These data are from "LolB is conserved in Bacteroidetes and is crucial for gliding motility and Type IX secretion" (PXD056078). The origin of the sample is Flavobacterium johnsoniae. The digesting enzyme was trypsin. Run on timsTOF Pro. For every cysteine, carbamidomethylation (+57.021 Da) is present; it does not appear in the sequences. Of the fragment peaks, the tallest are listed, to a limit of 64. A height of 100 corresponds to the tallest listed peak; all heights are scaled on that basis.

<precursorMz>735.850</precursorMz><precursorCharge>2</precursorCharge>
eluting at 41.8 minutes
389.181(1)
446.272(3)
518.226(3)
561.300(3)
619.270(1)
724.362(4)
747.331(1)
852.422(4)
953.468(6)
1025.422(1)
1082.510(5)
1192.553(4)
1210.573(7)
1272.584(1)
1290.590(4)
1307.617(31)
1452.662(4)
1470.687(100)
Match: YPQETQYDLTGR
P(correct): 0.99
Elemental formula: C64H95N17O23
Theoretical neutral mass: 1469.6787 Da
Source protein: RagB/SusD domain protein (Fjoh_0404, A5FMX2)
Organism: Flavobacterium johnsoniae
Order taken from the database: L9-R12
Annotation: y4 at 446.272; y5 at 561.300; y6 at 724.362; y7 at 852.422; y8 at 953.468; y9 at 1082.510; y10 at 1210.573; y11 at 1307.617; b3 at 389.181; b4 at 518.226; b5 at 619.270; b6 at 747.331; b8 at 1025.422; y10-H2O at 1192.553; y11-NH3 at 1290.590; precursor at 1470.687